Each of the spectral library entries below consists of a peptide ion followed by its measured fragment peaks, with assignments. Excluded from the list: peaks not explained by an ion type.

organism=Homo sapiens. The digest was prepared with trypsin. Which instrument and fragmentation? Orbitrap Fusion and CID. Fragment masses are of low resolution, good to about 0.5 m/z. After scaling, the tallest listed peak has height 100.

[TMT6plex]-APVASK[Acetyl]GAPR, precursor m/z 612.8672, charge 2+
255.2	7	y2-NH3
273.1	17	a1
301.2	34	b1
462.9	5	y9++
469.4	5	a3
497.5	6	b3
568.3	9	b4
603.9	41	p-H2O++
728.4	10	y7
882.6	5	b7
924.6	100	y9
953.7	16	b8
Chance of being right: 0.99

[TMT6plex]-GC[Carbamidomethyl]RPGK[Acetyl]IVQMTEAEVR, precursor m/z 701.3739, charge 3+
274.3	45	y2
474.2	26	y4
521.0	14	b7++
570.5	17	b8++
634.7	54	b9++
683.2	37	b4-NH3
815.3	100	b12++
835.3	13	y7
850.4	26	b13++
964.5	19	b15++
Chance of being right: 0.99

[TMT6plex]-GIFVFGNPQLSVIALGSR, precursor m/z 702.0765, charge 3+
319.2	40	y3
432.3	24	y4
503.3	26	y5
571.1	85	y11++
595.3	21	b9++
616.3	56	y6
646.3	21	b4
652.0	95	b10++
715.4	16	y7
736.2	76	b12-H2O++
793.4	23	b5
837.3	100	b14++
893.8	73	b15++
915.7	18	y9
922.2	37	b16++
964.6	47	b7
Chance of being right: 0.99

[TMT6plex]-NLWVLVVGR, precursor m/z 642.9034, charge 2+
344.2	31	b1
429.3	20	a2
457.2	42	b2
543.3	22	y5
634.0	100	p-H2O++
742.5	41	b4
828.4	54	y7
855.5	51	b5
941.5	28	y8
954.6	36	b6
1053.7	17	b7
Chance of being right: 0.99